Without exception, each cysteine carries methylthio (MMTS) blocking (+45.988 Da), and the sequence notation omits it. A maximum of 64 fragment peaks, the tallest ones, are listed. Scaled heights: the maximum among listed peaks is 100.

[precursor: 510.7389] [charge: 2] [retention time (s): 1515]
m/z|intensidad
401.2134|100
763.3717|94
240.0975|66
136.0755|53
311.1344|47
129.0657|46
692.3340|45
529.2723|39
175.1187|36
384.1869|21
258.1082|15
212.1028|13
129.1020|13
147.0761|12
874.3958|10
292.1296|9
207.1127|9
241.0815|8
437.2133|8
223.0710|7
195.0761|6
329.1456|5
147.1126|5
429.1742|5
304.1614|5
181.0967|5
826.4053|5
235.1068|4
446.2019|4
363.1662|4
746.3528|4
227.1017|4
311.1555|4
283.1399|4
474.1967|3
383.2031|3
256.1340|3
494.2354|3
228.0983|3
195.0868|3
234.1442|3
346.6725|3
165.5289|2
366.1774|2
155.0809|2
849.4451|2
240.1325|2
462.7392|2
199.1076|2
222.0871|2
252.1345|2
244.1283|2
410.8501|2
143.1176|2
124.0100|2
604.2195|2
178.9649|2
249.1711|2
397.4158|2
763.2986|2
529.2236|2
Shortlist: {"EQAYQPER": "99%"}
Mods: none | Explained intensity: 76% | Backbone bonds with an ion: 6 of 7
Peak identities:
* 401.2134 = y3
* 763.3717 = y6
* 240.0975 = b2-H2O
* 136.0755 = Y immonium
* 311.1344 = b3-H2O
* 692.3340 = y5
* 529.2723 = y4
* 175.1187 = y1
* 384.1869 = y3-NH3
* 258.1082 = b2
* 292.1296 = int(YQ)
* 207.1127 = int(AY-CO)
* 241.0815 = b2-NH3
* 437.2133 = y7-H2O^2+
* 329.1456 = b3
* 304.1614 = y2
* 235.1068 = int(AY)
* 363.1662 = int(QAY)
* 746.3528 = y6-NH3
* 227.1017 = int(PE)
* 474.1967 = b4-H2O
* 383.2031 = y3-H2O
* 256.1340 = y4-H2O^2+
* 346.6725 = y5^2+
* 199.1076 = int(PE-CO)

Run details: Material from Marchantia polymorpha was analysed. Proteins were cut into peptides with trypsin. Which instrument and fragmentation? Orbitrap Exploris 480 and HCD.